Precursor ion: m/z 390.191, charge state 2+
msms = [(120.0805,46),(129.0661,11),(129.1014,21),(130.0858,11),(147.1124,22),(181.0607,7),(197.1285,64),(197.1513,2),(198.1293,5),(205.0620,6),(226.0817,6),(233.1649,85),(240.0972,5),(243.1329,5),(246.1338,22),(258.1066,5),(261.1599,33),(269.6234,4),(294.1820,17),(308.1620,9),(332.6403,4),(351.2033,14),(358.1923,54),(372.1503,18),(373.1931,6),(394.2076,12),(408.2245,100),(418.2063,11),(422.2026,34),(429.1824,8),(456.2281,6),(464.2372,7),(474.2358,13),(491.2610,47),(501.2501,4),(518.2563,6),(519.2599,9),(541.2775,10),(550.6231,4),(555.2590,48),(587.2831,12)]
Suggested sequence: [Gln->pyro-Glu]-QIM[Oxidation]GGFK - almost certain
PTMs: cyclisation to pyroglutamate on the N-terminus and oxidation on M3; Chemical formula: C35H54N8O10S; Theoretical neutral mass: 778.3684 Da; Bonds covered: 5 of 6; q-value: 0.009; Protein: Protein kinase C and casein kinase substrate in neurons protein 1 (Pacsin1, Q9Z0W5); Organism: Rattus norvegicus; Observed mass: 778.367 Da
Annotated peaks: immonium F = 120.08 | y1-H2O = 129.10 | y1-NH3 = 130.09 | y1 = 147.11 | a2 = 197.13 | y5-NH3²⁺ = 269.62 | y2 = 294.18 | b3-CH4SO = 308.16 | y3 = 351.20 | p-CH4SO²⁺ = 358.19 | y4 = 408.22 | b5-CH4SO = 422.20 | b4 = 429.18 | y5-CH4SO = 491.26 | y5 = 555.26

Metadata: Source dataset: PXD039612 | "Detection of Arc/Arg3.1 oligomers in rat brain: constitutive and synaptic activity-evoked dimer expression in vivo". This sample is of Rattus norvegicus origin. Proteolytic enzyme: trypsin. Fragmentation: HCD; instrument: Orbitrap Exploris 480.